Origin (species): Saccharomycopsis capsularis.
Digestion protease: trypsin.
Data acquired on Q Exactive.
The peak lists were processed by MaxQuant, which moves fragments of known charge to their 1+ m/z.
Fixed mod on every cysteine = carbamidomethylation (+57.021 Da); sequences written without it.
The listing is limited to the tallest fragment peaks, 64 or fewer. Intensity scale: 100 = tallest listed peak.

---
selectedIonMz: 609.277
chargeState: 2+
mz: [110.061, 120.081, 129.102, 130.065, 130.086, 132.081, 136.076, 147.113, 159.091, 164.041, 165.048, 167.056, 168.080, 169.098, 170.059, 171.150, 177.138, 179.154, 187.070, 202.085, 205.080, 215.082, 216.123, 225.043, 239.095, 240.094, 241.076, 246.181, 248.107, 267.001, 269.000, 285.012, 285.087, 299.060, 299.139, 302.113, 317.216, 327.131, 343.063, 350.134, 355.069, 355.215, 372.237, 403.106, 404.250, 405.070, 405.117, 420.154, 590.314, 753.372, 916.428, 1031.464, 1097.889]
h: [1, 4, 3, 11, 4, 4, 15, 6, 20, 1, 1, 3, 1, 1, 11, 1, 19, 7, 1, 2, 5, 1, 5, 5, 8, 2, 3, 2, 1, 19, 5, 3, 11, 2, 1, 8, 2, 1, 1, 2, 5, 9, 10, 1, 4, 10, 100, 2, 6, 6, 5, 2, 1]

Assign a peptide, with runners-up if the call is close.
WDYYGESAVK
Conf.: firm, 99%

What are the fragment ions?
| m/z | ion |
|---|---|
| 147.113 | y_1 |
| 246.181 | y_2 |
| 317.216 | y_3 |
| 404.250 | y_4 |
| 590.314 | y_6 |
| 753.372 | y_7 |
| 1031.464 | y_9 |
| 302.113 | b_2 |
| 129.102 | y_1-H2O |
| 130.086 | y_1-NH3 |
| 350.134 | int. YGE |
| 136.076 | Imm-Y |
| 159.091 | Imm-W |

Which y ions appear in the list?
y1, y2, y3, y4, y6, y7 and y9.